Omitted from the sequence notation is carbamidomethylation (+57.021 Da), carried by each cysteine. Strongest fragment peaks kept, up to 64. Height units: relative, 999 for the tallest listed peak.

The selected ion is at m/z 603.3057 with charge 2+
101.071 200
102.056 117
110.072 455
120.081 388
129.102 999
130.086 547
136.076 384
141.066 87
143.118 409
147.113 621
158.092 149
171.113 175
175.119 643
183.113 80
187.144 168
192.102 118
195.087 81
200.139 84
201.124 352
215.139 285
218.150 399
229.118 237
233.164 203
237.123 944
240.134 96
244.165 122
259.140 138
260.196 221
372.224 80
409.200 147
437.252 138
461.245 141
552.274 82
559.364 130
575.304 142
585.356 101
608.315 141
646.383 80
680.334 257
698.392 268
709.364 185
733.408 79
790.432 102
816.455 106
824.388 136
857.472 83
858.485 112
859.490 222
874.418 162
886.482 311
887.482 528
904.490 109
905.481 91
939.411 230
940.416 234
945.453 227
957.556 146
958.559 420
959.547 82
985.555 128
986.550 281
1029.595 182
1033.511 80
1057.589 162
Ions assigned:
y1 +R: 175.119
y3 +YV: 437.252
y4 +D: 552.274
y5 +Q: 680.334
y6++ +H: 409.200
y7 +G: 874.418
y8 +A: 945.453
y1-NH3: 158.092
a2: 233.164
imm(Q): 101.071
imm(H): 110.072
imm(F): 120.081
imm(Y): 136.076
Call: LFAGHQDYVR
ID confidence: very high, 99%
Also possible: n/a
Modifications: none; Formula: C55H80N16O15; Precursor error: -1.7 ppm; Matched intensity: 23%; Cleavages seen: 7 of 9; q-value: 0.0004; From protein: WD repeat containing protein 57 (NCU09843, Q7S0G9); Residues: 181-190; Stretches of unproven order: L1-F2, Y8-V9

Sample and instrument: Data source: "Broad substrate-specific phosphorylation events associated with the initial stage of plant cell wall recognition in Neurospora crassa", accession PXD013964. Origin (species): Neurospora crassa. Experimental condition: strain: FGSC 2489; genotype: wild type; medium: Vogel's salts, pre-grown on 2% sucrose; treatment: glucomannodextrins; dose: 2 mM; time: 2 minute. Digested with trypsin. Instrument for these spectra: Q Exactive.